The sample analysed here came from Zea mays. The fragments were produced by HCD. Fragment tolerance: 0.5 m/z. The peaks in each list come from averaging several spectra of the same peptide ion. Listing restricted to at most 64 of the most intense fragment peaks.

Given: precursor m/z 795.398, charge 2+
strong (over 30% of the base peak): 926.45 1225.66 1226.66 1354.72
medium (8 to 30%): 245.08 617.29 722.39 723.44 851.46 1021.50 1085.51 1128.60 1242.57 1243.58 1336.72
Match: SIFGTGTGFTDM[+15.9949]LVK - weak, 60% or other - weak, 40%
Annotation:
y12-NH3 1225.66
y12-NH3 isotope 1226.66
y8 926.45
y6 722.39
y12 1242.57
y7-H2O 851.46
y12 isotope 1243.58
y6 isotope 723.44